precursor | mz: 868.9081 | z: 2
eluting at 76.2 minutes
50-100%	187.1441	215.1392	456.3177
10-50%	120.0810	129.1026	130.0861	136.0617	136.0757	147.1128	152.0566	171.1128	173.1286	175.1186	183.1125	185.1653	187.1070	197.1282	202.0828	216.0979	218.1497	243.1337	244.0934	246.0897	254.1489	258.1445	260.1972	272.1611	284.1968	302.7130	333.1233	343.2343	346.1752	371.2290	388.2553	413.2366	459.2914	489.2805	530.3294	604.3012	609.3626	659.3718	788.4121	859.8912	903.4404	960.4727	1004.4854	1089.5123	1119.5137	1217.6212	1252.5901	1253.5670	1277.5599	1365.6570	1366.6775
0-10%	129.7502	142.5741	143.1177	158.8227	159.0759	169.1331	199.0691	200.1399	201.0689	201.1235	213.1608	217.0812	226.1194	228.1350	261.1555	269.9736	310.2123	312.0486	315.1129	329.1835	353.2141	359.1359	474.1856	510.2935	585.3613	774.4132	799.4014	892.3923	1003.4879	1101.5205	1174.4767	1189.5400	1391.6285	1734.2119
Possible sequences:
#1 TLMNSADTN(deam)EEAAGLAK [almost certain, 99%]
PTMs: deamidation on N9; Error: +4.7 ppm; Intensity explained: 38%; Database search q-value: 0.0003; Order not shown by the fragments: T1-L2, N4-A6, G14-L15
Annotation: 147.11 (y1) | 218.15 (y2) | 388.26 (y4) | 459.29 (y5) | 530.33 (y6) | 659.37 (y7) | 788.41 (y8) | 903.44 (y9) | 1004.49 (y10) | 1119.51 (y11) | 1391.63 (y14) | 215.14 (b2) | 346.18 (b3) | 129.10 (y1-18) | 130.09 (y1-17) | 200.14 (y2-18) | 201.12 (y2-17) | 371.23 (y4-17) | 197.13 (b2-18) | 187.14 (a2) | 859.89 (parent-18^2) | 315.11 (MNS-18 internal) | 333.12 (MNS internal)

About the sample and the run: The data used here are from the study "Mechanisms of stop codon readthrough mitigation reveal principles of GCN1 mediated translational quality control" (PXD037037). The study's record names Caenorhabditis elegans and Homo sapiens. Proteolysis: trypsin. Spectra were recorded on Q Exactive HF using HCD fragmentation.